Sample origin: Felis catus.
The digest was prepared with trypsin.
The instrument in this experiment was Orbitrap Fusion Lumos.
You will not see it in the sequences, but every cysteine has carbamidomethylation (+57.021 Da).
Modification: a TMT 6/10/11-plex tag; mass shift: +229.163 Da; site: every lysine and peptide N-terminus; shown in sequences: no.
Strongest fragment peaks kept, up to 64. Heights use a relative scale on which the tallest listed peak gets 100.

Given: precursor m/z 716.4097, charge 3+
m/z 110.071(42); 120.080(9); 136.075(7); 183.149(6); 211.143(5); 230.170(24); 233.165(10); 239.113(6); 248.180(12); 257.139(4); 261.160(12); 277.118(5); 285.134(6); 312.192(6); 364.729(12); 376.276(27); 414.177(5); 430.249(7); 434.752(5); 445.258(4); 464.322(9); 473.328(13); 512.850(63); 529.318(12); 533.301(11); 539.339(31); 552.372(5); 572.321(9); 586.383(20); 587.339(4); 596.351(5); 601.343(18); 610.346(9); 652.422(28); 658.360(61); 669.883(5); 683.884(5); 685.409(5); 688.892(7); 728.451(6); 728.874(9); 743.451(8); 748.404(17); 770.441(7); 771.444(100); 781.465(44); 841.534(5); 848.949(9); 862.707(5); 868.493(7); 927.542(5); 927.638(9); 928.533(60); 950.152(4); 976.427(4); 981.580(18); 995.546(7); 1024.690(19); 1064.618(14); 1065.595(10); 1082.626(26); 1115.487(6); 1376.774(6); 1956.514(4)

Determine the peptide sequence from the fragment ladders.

The precursor's neutral mass is 2146.207 Da, given m/z 716.4097 and charge 3+.

Take water plus a proton (19.018) as the start and read the y series from the C-terminus:
y1 376.276: +357.258 = K(+229.16)
y2 539.339: +163.063 = Y
y3 652.422: +113.083 = L/I
y4 781.465: +129.043 = E
y5 928.533: +147.068 = F
y6 1065.595: +137.062 = H
y ion 1376.774: +311.179 = an unresolved gap
From the final y ion to the whole peptide (MH+): 770.44 = an unresolved gap

b series from the N-terminal end, starting value H+ (1.007):
b2 430.249: +429.242 = maybe A + E, after taking off the terminal +229.16; order not shown
b3 529.318: +99.069 = V
b4 658.360: +129.042 = E
b5 771.444: +113.084 = L/I
b6 868.493: +97.049 = P
b7 981.580: +113.087 = L/I
b8 1082.626: +101.046 = T

The steps fix [gap 429.242]VELPLTHFELYK, where a mass stands for residues that they leave open. Each L may be isoleucine.

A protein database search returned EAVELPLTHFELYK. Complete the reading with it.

[TMT6plex]-EA weighs 429.243, for the gap of 429.242.
Calculated mass 2146.208 Da; observed 2146.207 Da.

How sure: very high
Assigned peaks: b5+ = 771.444 | b4+ = 658.360 | y5+ = 928.533 | y4+ = 781.465 | immonium H = 110.071 | y2+ = 539.339 | y3+ = 652.422 | y1+ = 376.276 | b8+ = 1082.626 | intact tag = 230.170 | b7+ = 981.580 | b9-H2O++ = 601.343 | b11++ = 748.404 | b8-H2O+ = 1064.618 | b3+ = 529.318 | y6++ = 533.301 | y6+ = 1065.595 | immonium F = 120.080 | b9++ = 610.346 | a5+ = 743.451 | y9++ = 688.892 | b2+ = 430.249 | immonium Y = 136.075 | b6+ = 868.493 | HF internal = 285.134 | LP-CO internal = 183.149 | TH internal = 239.113 | y9+ = 1376.774 | PLT internal = 312.192 | b10++ = 683.884 | FE internal = 277.118 | LP internal = 211.143 | HFE internal = 414.177 | HF-CO internal = 257.139